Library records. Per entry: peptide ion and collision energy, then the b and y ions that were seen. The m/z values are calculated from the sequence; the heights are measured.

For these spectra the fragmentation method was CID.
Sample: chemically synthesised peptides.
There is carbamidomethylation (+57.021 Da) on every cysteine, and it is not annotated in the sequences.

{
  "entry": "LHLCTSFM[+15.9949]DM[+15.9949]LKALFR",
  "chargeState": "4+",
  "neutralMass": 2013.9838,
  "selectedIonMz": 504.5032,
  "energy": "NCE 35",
  "data": [
  {"mz": 175.119, "intensity": 3, "annotation": "y1"},
  {"mz": 212.139, "intensity": 1, "annotation": "y5(3+)"},
  {"mz": 218.139, "intensity": 1, "annotation": "y3(2+)"},
  {"mz": 251.150, "intensity": 2, "annotation": "b2"},
  {"mz": 313.160, "intensity": 3, "annotation": "b5(2+)"},
  {"mz": 322.187, "intensity": 2, "annotation": "y2"},
  {"mz": 337.188, "intensity": 1, "annotation": "y8(3+)"},
  {"mz": 356.676, "intensity": 20, "annotation": "b6(2+)"},
  {"mz": 364.234, "intensity": 1, "annotation": "b3"},
  {"mz": 374.247, "intensity": 1, "annotation": "y6(2+)"},
  {"mz": 386.200, "intensity": 4, "annotation": "y9(3+)"},
  {"mz": 430.210, "intensity": 10, "annotation": "b7(2+)"},
  {"mz": 435.223, "intensity": 33, "annotation": "y10(3+)"},
  {"mz": 435.271, "intensity": 33, "annotation": "y3"},
  {"mz": 464.233, "intensity": 12, "annotation": "y11(3+)"},
  {"mz": 497.916, "intensity": 1, "annotation": "y12(3+)"},
  {"mz": 503.728, "intensity": 1, "annotation": "b8(2+)"},
  {"mz": 503.901, "intensity": 1, "annotation": "b12(3+)"},
  {"mz": 505.279, "intensity": 1, "annotation": "y8(2+)"},
  {"mz": 524.265, "intensity": 3, "annotation": "b4"},
  {"mz": 527.581, "intensity": 1, "annotation": "b13(3+)"},
  {"mz": 551.260, "intensity": 1, "annotation": "y13(3+)"},
  {"mz": 561.241, "intensity": 1, "annotation": "b9(2+)"},
  {"mz": 565.275, "intensity": 1, "annotation": "b14(3+)"},
  {"mz": 578.796, "intensity": 61, "annotation": "y9(2+)"},
  {"mz": 588.954, "intensity": 2, "annotation": "y14(3+)"},
  {"mz": 614.298, "intensity": 1, "annotation": "b15(3+)"},
  {"mz": 625.313, "intensity": 7, "annotation": "b5"},
  {"mz": 634.404, "intensity": 3, "annotation": "y5"},
  {"mz": 634.641, "intensity": 3, "annotation": "y15(3+)"},
  {"mz": 634.759, "intensity": 3, "annotation": "b10(2+)"},
  {"mz": 652.331, "intensity": 100, "annotation": "y10(2+)"},
  {"mz": 691.301, "intensity": 2, "annotation": "b11(2+)"},
  {"mz": 695.846, "intensity": 21, "annotation": "y11(2+)"},
  {"mz": 712.345, "intensity": 11, "annotation": "b6"},
  {"mz": 746.370, "intensity": 2, "annotation": "y12(2+)"},
  {"mz": 747.488, "intensity": 1, "annotation": "y6"},
  {"mz": 790.867, "intensity": 1, "annotation": "b13(2+)"},
  {"mz": 826.386, "intensity": 1, "annotation": "y13(2+)"},
  {"mz": 859.413, "intensity": 1, "annotation": "b7"},
  {"mz": 894.523, "intensity": 1, "annotation": "y7"},
  {"mz": 1268.511, "intensity": 1, "annotation": "b10"}
]
}

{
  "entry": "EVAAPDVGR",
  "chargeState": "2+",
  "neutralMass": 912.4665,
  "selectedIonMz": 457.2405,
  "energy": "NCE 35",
  "data": [
  {"mz": 175.119, "intensity": 2, "annotation": "y1"},
  {"mz": 229.118, "intensity": 4, "annotation": "b2"},
  {"mz": 232.140, "intensity": 3, "annotation": "y2"},
  {"mz": 272.148, "intensity": 6, "annotation": "y5(2+)"},
  {"mz": 300.155, "intensity": 2, "annotation": "b3"},
  {"mz": 307.666, "intensity": 2, "annotation": "y6(2+)"},
  {"mz": 331.209, "intensity": 1, "annotation": "y3"},
  {"mz": 343.185, "intensity": 3, "annotation": "y7(2+)"},
  {"mz": 371.193, "intensity": 7, "annotation": "b4"},
  {"mz": 392.719, "intensity": 1, "annotation": "y8(2+)"},
  {"mz": 446.236, "intensity": 1, "annotation": "y4"},
  {"mz": 468.245, "intensity": 1, "annotation": "b5"},
  {"mz": 543.289, "intensity": 100, "annotation": "y5"},
  {"mz": 583.272, "intensity": 1, "annotation": "b6"},
  {"mz": 614.326, "intensity": 4, "annotation": "y6"},
  {"mz": 682.341, "intensity": 1, "annotation": "b7"},
  {"mz": 685.363, "intensity": 13, "annotation": "y7"},
  {"mz": 739.362, "intensity": 1, "annotation": "b8"},
  {"mz": 784.431, "intensity": 1, "annotation": "y8"}
]
}

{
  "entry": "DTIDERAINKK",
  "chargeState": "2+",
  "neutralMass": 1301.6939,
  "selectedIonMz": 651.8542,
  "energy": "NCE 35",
  "data": [
  {"mz": 217.082, "intensity": 5, "annotation": "b2"},
  {"mz": 275.208, "intensity": 3, "annotation": "y2"},
  {"mz": 287.190, "intensity": 1, "annotation": "y5(2+)"},
  {"mz": 330.166, "intensity": 2, "annotation": "b3"},
  {"mz": 365.240, "intensity": 2, "annotation": "y6(2+)"},
  {"mz": 365.672, "intensity": 2, "annotation": "b6(2+)"},
  {"mz": 389.251, "intensity": 8, "annotation": "y3"},
  {"mz": 401.190, "intensity": 1, "annotation": "b7(2+)"},
  {"mz": 429.761, "intensity": 37, "annotation": "y7(2+)"},
  {"mz": 445.193, "intensity": 8, "annotation": "b4"},
  {"mz": 487.275, "intensity": 6, "annotation": "y8(2+)"},
  {"mz": 502.335, "intensity": 2, "annotation": "y4"},
  {"mz": 514.754, "intensity": 1, "annotation": "b9(2+)"},
  {"mz": 543.817, "intensity": 10, "annotation": "y9(2+)"},
  {"mz": 573.372, "intensity": 7, "annotation": "y5"},
  {"mz": 574.235, "intensity": 3, "annotation": "b5"},
  {"mz": 594.341, "intensity": 100, "annotation": "y10(2+)"},
  {"mz": 729.473, "intensity": 10, "annotation": "y6"},
  {"mz": 730.337, "intensity": 14, "annotation": "b6"},
  {"mz": 801.374, "intensity": 8, "annotation": "b7"},
  {"mz": 858.516, "intensity": 23, "annotation": "y7"},
  {"mz": 914.458, "intensity": 35, "annotation": "b8"},
  {"mz": 973.543, "intensity": 10, "annotation": "y8"},
  {"mz": 1028.501, "intensity": 32, "annotation": "b9"},
  {"mz": 1086.627, "intensity": 2, "annotation": "y9"},
  {"mz": 1156.596, "intensity": 51, "annotation": "b10"}
]
}

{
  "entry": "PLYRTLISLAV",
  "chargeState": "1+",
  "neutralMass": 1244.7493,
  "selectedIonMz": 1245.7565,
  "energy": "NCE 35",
  "data": [
  {"mz": 374.207, "intensity": 2, "annotation": "b3"},
  {"mz": 389.239, "intensity": 1, "annotation": "y4"},
  {"mz": 502.324, "intensity": 4, "annotation": "y5"},
  {"mz": 530.309, "intensity": 29, "annotation": "b4"},
  {"mz": 615.408, "intensity": 1, "annotation": "y6"},
  {"mz": 631.356, "intensity": 14, "annotation": "b5"},
  {"mz": 716.455, "intensity": 10, "annotation": "y7"},
  {"mz": 744.440, "intensity": 16, "annotation": "b6"},
  {"mz": 857.524, "intensity": 28, "annotation": "b7"},
  {"mz": 872.556, "intensity": 7, "annotation": "y8"},
  {"mz": 944.556, "intensity": 24, "annotation": "b8"},
  {"mz": 1035.620, "intensity": 18, "annotation": "y9"},
  {"mz": 1057.641, "intensity": 45, "annotation": "b9"},
  {"mz": 1128.678, "intensity": 100, "annotation": "b10"},
  {"mz": 1148.704, "intensity": 11, "annotation": "y10"}
]
}

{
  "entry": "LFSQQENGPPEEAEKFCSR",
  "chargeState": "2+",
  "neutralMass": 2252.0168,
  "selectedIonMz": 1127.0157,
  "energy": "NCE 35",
  "data": [
  {"mz": 348.192, "intensity": 1, "annotation": "b3"},
  {"mz": 422.182, "intensity": 20, "annotation": "y3"},
  {"mz": 476.250, "intensity": 4, "annotation": "b4"},
  {"mz": 569.250, "intensity": 36, "annotation": "y4"},
  {"mz": 578.259, "intensity": 1, "annotation": "y9(2+)"},
  {"mz": 604.309, "intensity": 7, "annotation": "b5"},
  {"mz": 675.311, "intensity": 7, "annotation": "y11(2+)"},
  {"mz": 697.345, "intensity": 42, "annotation": "y5"},
  {"mz": 703.822, "intensity": 3, "annotation": "y12(2+)"},
  {"mz": 733.352, "intensity": 4, "annotation": "b6"},
  {"mz": 760.844, "intensity": 7, "annotation": "y13(2+)"},
  {"mz": 826.388, "intensity": 21, "annotation": "y6"},
  {"mz": 847.394, "intensity": 7, "annotation": "b7"},
  {"mz": 889.394, "intensity": 4, "annotation": "y15(2+)"},
  {"mz": 897.425, "intensity": 44, "annotation": "y7"},
  {"mz": 904.416, "intensity": 14, "annotation": "b8"},
  {"mz": 953.423, "intensity": 9, "annotation": "y16(2+)"},
  {"mz": 996.939, "intensity": 56, "annotation": "y17(2+)"},
  {"mz": 1001.469, "intensity": 2, "annotation": "b9"},
  {"mz": 1026.467, "intensity": 38, "annotation": "y8"},
  {"mz": 1039.960, "intensity": 1, "annotation": "b18(2+)"},
  {"mz": 1070.474, "intensity": 9, "annotation": "y18(2+)"},
  {"mz": 1098.521, "intensity": 2, "annotation": "b10"},
  {"mz": 1155.510, "intensity": 6, "annotation": "y9"},
  {"mz": 1227.564, "intensity": 3, "annotation": "b11"},
  {"mz": 1252.563, "intensity": 20, "annotation": "y10"},
  {"mz": 1349.615, "intensity": 100, "annotation": "y11"},
  {"mz": 1356.607, "intensity": 7, "annotation": "b12"},
  {"mz": 1406.637, "intensity": 66, "annotation": "y12"},
  {"mz": 1427.644, "intensity": 3, "annotation": "b13"},
  {"mz": 1520.680, "intensity": 50, "annotation": "y13"},
  {"mz": 1556.686, "intensity": 6, "annotation": "b14"},
  {"mz": 1649.722, "intensity": 17, "annotation": "y14"},
  {"mz": 1684.781, "intensity": 6, "annotation": "b15"},
  {"mz": 1777.781, "intensity": 4, "annotation": "y15"},
  {"mz": 1831.850, "intensity": 9, "annotation": "b16"},
  {"mz": 1991.880, "intensity": 2, "annotation": "b17"},
  {"mz": 1992.872, "intensity": 3, "annotation": "y17"}
]
}

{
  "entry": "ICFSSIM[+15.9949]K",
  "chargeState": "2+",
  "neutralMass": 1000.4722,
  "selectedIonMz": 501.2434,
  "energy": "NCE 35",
  "data": [
  {"mz": 147.113, "intensity": 1, "annotation": "y1"},
  {"mz": 274.122, "intensity": 45, "annotation": "b2"},
  {"mz": 291.152, "intensity": 1, "annotation": "y5(2+)"},
  {"mz": 294.148, "intensity": 3, "annotation": "y2"},
  {"mz": 364.686, "intensity": 1, "annotation": "y6(2+)"},
  {"mz": 407.232, "intensity": 2, "annotation": "y3"},
  {"mz": 421.190, "intensity": 7, "annotation": "b3"},
  {"mz": 444.701, "intensity": 28, "annotation": "y7(2+)"},
  {"mz": 494.264, "intensity": 4, "annotation": "y4"},
  {"mz": 508.222, "intensity": 1, "annotation": "b4"},
  {"mz": 581.296, "intensity": 24, "annotation": "y5"},
  {"mz": 595.254, "intensity": 1, "annotation": "b5"},
  {"mz": 708.339, "intensity": 1, "annotation": "b6"},
  {"mz": 728.365, "intensity": 100, "annotation": "y6"},
  {"mz": 855.374, "intensity": 3, "annotation": "b7"},
  {"mz": 888.395, "intensity": 16, "annotation": "y7"}
]
}

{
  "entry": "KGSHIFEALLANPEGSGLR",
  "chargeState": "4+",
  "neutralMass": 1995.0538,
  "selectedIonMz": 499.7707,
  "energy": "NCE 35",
  "data": [
  {"mz": 173.116, "intensity": 1, "annotation": "y3(2+)"},
  {"mz": 175.104, "intensity": 1, "annotation": "b5(3+)"},
  {"mz": 175.119, "intensity": 1, "annotation": "y1"},
  {"mz": 186.124, "intensity": 3, "annotation": "b2"},
  {"mz": 224.127, "intensity": 1, "annotation": "b6(3+)"},
  {"mz": 245.143, "intensity": 1, "annotation": "y5(2+)"},
  {"mz": 262.153, "intensity": 1, "annotation": "b5(2+)"},
  {"mz": 267.141, "intensity": 1, "annotation": "b7(3+)"},
  {"mz": 273.156, "intensity": 1, "annotation": "b3"},
  {"mz": 288.203, "intensity": 1, "annotation": "y2"},
  {"mz": 290.820, "intensity": 1, "annotation": "b8(3+)"},
  {"mz": 328.515, "intensity": 1, "annotation": "b9(3+)"},
  {"mz": 335.687, "intensity": 1, "annotation": "b6(2+)"},
  {"mz": 345.224, "intensity": 4, "annotation": "y3"},
  {"mz": 358.190, "intensity": 87, "annotation": "y7(2+)"},
  {"mz": 366.210, "intensity": 2, "annotation": "b10(3+)"},
  {"mz": 389.889, "intensity": 13, "annotation": "b11(3+)"},
  {"mz": 400.208, "intensity": 2, "annotation": "b7(2+)"},
  {"mz": 410.215, "intensity": 1, "annotation": "b4"},
  {"mz": 415.212, "intensity": 7, "annotation": "y8(2+)"},
  {"mz": 432.257, "intensity": 2, "annotation": "y4"},
  {"mz": 435.727, "intensity": 2, "annotation": "b8(2+)"},
  {"mz": 450.730, "intensity": 2, "annotation": "y9(2+)"},
  {"mz": 460.254, "intensity": 3, "annotation": "b13(3+)"},
  {"mz": 489.278, "intensity": 32, "annotation": "y5"},
  {"mz": 492.269, "intensity": 10, "annotation": "b9(2+)"},
  {"mz": 507.272, "intensity": 1, "annotation": "y10(2+)"},
  {"mz": 522.275, "intensity": 3, "annotation": "b15(3+)"},
  {"mz": 523.299, "intensity": 1, "annotation": "b5"},
  {"mz": 548.811, "intensity": 24, "annotation": "b10(2+)"},
  {"mz": 551.286, "intensity": 1, "annotation": "b16(3+)"},
  {"mz": 570.293, "intensity": 2, "annotation": "b17(3+)"},
  {"mz": 575.309, "intensity": 1, "annotation": "y16(3+)"},
  {"mz": 584.330, "intensity": 44, "annotation": "b11(2+)"},
  {"mz": 599.333, "intensity": 1, "annotation": "y12(2+)"},
  {"mz": 604.320, "intensity": 1, "annotation": "y17(3+)"},
  {"mz": 607.988, "intensity": 1, "annotation": "b18(3+)"},
  {"mz": 618.321, "intensity": 6, "annotation": "y6"},
  {"mz": 623.327, "intensity": 1, "annotation": "y18(3+)"},
  {"mz": 641.351, "intensity": 100, "annotation": "b12(2+)"},
  {"mz": 663.854, "intensity": 2, "annotation": "y13(2+)"},
  {"mz": 670.367, "intensity": 1, "annotation": "b6"},
  {"mz": 689.878, "intensity": 1, "annotation": "b13(2+)"},
  {"mz": 715.373, "intensity": 17, "annotation": "y7"},
  {"mz": 737.388, "intensity": 1, "annotation": "y14(2+)"},
  {"mz": 754.399, "intensity": 1, "annotation": "b14(2+)"},
  {"mz": 799.410, "intensity": 2, "annotation": "b7"},
  {"mz": 826.426, "intensity": 1, "annotation": "b16(2+)"},
  {"mz": 829.416, "intensity": 1, "annotation": "y8"},
  {"mz": 862.460, "intensity": 1, "annotation": "y16(2+)"},
  {"mz": 870.447, "intensity": 1, "annotation": "b8"},
  {"mz": 900.453, "intensity": 1, "annotation": "y9"},
  {"mz": 911.478, "intensity": 1, "annotation": "b18(2+)"},
  {"mz": 983.531, "intensity": 2, "annotation": "b9"},
  {"mz": 1096.615, "intensity": 1, "annotation": "b10"},
  {"mz": 1167.652, "intensity": 1, "annotation": "b11"}
]
}

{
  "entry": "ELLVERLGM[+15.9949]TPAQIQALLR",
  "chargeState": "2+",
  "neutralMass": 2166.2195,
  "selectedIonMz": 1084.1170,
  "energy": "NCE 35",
  "data": [
  {"mz": 356.218, "intensity": 1, "annotation": "b3"},
  {"mz": 401.287, "intensity": 1, "annotation": "y3"},
  {"mz": 455.286, "intensity": 6, "annotation": "b4"},
  {"mz": 472.324, "intensity": 3, "annotation": "y4"},
  {"mz": 505.311, "intensity": 8, "annotation": "y9(2+)"},
  {"mz": 529.289, "intensity": 4, "annotation": "b9(2+)"},
  {"mz": 584.329, "intensity": 6, "annotation": "b5"},
  {"mz": 600.383, "intensity": 7, "annotation": "y5"},
  {"mz": 628.339, "intensity": 4, "annotation": "b11(2+)"},
  {"mz": 629.353, "intensity": 5, "annotation": "y11(2+)"},
  {"mz": 657.864, "intensity": 1, "annotation": "y12(2+)"},
  {"mz": 713.467, "intensity": 4, "annotation": "y6"},
  {"mz": 714.406, "intensity": 3, "annotation": "y13(2+)"},
  {"mz": 727.887, "intensity": 5, "annotation": "b13(2+)"},
  {"mz": 740.430, "intensity": 11, "annotation": "b6"},
  {"mz": 784.429, "intensity": 8, "annotation": "b14(2+)"},
  {"mz": 841.525, "intensity": 10, "annotation": "y7"},
  {"mz": 848.459, "intensity": 2, "annotation": "b15(2+)"},
  {"mz": 853.514, "intensity": 22, "annotation": "b7"},
  {"mz": 856.977, "intensity": 5, "annotation": "y15(2+)"},
  {"mz": 906.512, "intensity": 7, "annotation": "y16(2+)"},
  {"mz": 910.536, "intensity": 9, "annotation": "b8"},
  {"mz": 912.562, "intensity": 6, "annotation": "y8"},
  {"mz": 940.519, "intensity": 19, "annotation": "b17(2+)"},
  {"mz": 963.054, "intensity": 12, "annotation": "y17(2+)"},
  {"mz": 1009.615, "intensity": 100, "annotation": "y9"},
  {"mz": 1019.596, "intensity": 56, "annotation": "y18(2+)"},
  {"mz": 1057.571, "intensity": 16, "annotation": "b9"},
  {"mz": 1110.663, "intensity": 15, "annotation": "y10"},
  {"mz": 1158.619, "intensity": 6, "annotation": "b10"},
  {"mz": 1257.698, "intensity": 6, "annotation": "y11"},
  {"mz": 1314.720, "intensity": 15, "annotation": "y12"},
  {"mz": 1326.709, "intensity": 3, "annotation": "b12"},
  {"mz": 1427.804, "intensity": 10, "annotation": "y13"},
  {"mz": 1454.767, "intensity": 3, "annotation": "b13"},
  {"mz": 1567.851, "intensity": 8, "annotation": "b14"},
  {"mz": 1583.905, "intensity": 1, "annotation": "y14"},
  {"mz": 1695.910, "intensity": 3, "annotation": "b15"},
  {"mz": 1766.947, "intensity": 3, "annotation": "b16"},
  {"mz": 1812.016, "intensity": 1, "annotation": "y16"},
  {"mz": 1880.031, "intensity": 2, "annotation": "b17"},
  {"mz": 1925.100, "intensity": 41, "annotation": "y17"},
  {"mz": 1993.115, "intensity": 11, "annotation": "b18"}
]
}